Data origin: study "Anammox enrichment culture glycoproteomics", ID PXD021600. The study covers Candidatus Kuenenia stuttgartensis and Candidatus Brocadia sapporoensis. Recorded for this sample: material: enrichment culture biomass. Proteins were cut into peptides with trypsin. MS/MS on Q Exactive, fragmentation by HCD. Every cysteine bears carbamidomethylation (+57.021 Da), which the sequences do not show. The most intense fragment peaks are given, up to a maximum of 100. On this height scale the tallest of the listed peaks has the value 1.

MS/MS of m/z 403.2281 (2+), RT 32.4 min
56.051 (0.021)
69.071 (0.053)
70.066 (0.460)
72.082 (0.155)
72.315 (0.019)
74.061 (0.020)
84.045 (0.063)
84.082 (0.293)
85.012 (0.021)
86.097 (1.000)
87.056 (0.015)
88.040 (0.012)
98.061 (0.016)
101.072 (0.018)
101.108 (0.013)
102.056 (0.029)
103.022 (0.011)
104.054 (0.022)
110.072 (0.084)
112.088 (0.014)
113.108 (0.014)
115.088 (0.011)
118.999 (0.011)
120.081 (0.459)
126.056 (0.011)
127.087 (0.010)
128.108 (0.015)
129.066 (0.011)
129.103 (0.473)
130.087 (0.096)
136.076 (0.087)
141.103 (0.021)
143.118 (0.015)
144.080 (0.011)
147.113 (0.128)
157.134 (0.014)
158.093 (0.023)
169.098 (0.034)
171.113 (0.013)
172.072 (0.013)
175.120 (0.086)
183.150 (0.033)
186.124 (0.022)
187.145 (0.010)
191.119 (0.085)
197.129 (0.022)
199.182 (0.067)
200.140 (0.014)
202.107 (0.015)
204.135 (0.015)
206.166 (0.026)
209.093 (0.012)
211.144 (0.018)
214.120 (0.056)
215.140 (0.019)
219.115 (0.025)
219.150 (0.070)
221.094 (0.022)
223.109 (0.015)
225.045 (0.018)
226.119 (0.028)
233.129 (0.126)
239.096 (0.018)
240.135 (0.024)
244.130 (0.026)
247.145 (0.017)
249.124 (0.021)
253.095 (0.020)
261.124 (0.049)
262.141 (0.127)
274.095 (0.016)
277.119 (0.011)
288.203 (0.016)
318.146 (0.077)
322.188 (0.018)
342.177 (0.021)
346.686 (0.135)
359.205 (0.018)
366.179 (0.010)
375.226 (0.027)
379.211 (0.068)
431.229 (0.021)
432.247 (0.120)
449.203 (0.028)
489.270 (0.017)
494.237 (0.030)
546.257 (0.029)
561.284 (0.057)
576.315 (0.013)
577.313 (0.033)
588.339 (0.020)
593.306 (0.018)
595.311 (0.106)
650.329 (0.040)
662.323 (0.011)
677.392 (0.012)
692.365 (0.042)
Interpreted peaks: 70.07 -> immonium P | 84.08 -> immonium K-NH3 | 86.10 -> immonium L/I | 88.04 -> immonium D | 101.11 -> immonium K | 129.10 -> y1-H2O | 130.09 -> y1-NH3 | 136.08 -> immonium Y | 143.12 -> internal GI-CO | 147.11 -> y1 | 171.11 -> internal GI | 183.15 -> a2 | 211.14 -> b2 | 221.09 -> internal YG | 233.13 -> internal PY-CO | 244.13 -> y2-H2O | 261.12 -> internal PY | 262.14 -> y2 | 318.15 -> internal PYG | 346.69 -> y6++ | 375.23 -> y3 | 431.23 -> b4 | 432.25 -> y4 | 449.20 -> internal YGID | 546.26 -> internal PYGID | 595.31 -> y5 | 692.37 -> y6
Suggested sequence: IPYGIDK
Confidence: very high, 99%
Close rivals: nothing close
PTMs: none
Calculated mass: 804.4382 Da
Explained intensity: 60%
Bond coverage: 6 of 6
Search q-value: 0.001
Measured neutral mass: 804.442 Da
Stretches of unproven order: none